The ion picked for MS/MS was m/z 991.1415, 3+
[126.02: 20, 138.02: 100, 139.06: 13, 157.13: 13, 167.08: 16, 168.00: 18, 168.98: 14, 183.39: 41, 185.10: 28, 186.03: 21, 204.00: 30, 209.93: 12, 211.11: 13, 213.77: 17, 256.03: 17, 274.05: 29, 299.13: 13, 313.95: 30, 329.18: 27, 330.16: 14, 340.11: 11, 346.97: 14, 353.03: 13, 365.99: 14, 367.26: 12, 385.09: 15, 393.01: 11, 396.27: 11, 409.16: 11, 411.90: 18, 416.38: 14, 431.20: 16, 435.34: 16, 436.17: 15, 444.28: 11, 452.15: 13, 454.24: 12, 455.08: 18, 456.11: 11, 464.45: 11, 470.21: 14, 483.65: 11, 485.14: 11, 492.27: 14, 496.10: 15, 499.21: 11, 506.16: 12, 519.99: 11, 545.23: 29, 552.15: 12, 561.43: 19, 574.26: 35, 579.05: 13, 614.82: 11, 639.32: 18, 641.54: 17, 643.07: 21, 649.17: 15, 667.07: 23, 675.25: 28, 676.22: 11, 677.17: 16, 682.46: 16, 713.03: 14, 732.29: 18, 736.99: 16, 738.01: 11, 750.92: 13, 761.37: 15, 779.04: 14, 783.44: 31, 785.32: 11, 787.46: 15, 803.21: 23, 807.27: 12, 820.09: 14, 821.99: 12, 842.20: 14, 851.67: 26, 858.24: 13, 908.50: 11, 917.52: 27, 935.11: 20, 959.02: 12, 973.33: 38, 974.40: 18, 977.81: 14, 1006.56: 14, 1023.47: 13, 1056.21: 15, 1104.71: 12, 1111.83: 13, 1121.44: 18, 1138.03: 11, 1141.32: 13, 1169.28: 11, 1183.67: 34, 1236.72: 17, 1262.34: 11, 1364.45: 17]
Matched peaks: none made
Best hit: unknown
Measured neutral mass: 2970.403 Da

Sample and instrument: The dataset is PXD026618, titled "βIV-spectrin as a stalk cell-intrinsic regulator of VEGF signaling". In terms of species, the sample is from Mus musculus. Measured on Orbitrap Fusion Lumos. Fragments were measured at unit resolution, so match them within 0.5 m/z.